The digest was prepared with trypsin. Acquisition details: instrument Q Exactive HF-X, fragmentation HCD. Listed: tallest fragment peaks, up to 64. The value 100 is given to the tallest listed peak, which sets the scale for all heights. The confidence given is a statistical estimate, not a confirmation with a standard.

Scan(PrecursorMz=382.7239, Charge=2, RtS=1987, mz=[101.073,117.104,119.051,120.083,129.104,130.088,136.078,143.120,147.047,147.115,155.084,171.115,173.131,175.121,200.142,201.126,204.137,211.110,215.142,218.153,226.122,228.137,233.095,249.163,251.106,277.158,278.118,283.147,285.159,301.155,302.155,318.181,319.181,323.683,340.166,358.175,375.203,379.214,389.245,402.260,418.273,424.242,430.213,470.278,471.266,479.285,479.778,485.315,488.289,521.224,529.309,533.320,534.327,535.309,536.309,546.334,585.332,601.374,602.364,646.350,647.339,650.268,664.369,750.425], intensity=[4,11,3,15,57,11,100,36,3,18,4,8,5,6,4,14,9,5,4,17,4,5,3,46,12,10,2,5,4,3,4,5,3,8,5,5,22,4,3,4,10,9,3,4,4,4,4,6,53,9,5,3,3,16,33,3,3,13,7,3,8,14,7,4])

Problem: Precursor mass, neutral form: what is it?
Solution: The value is 763.433 Da, the product of (m/z − 1.00728) and 2.

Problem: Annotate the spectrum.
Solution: 129.104 y1-H2O, 130.088 y1-NH3, 136.078 Y immonium, 143.120 IG-CO internal, 147.115 y1, 171.115 IG internal, 204.137 y2, 249.163 a2, 277.158 b2, 285.159 IGN internal, 301.155 y3-NH3, 318.181 y3, 358.175 y4-NH3, 375.203 y4, 471.266 y5-NH3, 488.289 y5, 601.374 y6

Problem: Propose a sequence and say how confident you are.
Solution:
  YLIGNGK: very high

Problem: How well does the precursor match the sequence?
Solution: The m/z calculates to 382.7187, so the error is +13.6 ppm.

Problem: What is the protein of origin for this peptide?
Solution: Alpha,alpha-phosphotrehalase (treC, A0A7Z8D0K5, Carnobacterium divergens), residues 523 to 529; the same sequence is also encoded elsewhere (other genes: 1).